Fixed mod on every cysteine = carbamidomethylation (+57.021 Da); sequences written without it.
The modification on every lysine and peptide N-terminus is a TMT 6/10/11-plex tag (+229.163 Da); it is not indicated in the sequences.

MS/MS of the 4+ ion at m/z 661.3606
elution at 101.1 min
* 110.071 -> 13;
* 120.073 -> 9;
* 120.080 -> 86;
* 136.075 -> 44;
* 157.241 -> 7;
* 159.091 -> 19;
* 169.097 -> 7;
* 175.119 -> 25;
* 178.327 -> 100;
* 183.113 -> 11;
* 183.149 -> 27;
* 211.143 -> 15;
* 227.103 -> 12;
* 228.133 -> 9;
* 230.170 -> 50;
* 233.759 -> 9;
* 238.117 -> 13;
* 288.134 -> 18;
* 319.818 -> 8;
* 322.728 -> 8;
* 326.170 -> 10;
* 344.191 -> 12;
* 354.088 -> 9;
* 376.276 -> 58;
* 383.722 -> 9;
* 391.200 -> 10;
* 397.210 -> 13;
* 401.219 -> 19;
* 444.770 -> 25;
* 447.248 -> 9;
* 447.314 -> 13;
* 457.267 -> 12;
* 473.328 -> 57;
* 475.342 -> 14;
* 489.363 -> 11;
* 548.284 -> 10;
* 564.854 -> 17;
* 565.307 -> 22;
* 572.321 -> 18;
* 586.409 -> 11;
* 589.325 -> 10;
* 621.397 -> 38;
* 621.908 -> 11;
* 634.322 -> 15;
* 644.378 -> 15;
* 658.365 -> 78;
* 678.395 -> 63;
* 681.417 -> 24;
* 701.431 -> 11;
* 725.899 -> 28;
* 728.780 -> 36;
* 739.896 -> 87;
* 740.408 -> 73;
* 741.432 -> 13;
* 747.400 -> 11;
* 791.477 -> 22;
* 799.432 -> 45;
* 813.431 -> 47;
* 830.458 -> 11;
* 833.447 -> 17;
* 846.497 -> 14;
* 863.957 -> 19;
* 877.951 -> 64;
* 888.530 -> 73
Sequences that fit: {"GAFLIDRSPEYFEPILNYLR": 0.90}
Mods: only the fixed ones
Molecular formula: C122[13C]4H189N28[15N]O33
Calculated mass: 2641.4107 Da
Precursor error: +1.0 ppm
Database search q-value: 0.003
Protein's organism: Homo sapiens
Observed mass: 2641.413 Da
Residues the ladder does not order: G1-D6, R7-E10, N17-L19
Explained peaks: 120.080: Imm-F; 136.075: Imm-Y; 175.119: y1; 230.170: whole tag; 391.200: internal LNY; 444.770: y7^2; 548.284: y4-NH3; 565.307: y4; 658.365: b10^2; 678.395: y5; 739.896: b11^2; 791.477: y6; 813.431: b12^2; 846.497: b6; 877.951: b13^2; 888.530: y7

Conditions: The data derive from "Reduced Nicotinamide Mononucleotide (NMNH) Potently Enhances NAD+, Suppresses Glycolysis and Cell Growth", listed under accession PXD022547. The sample material stems from Homo sapiens. Conditions of this sample: material: cultured cells. Cleavage enzyme: trypsin. Instrument: Orbitrap Fusion Lumos; fragmentation: HCD.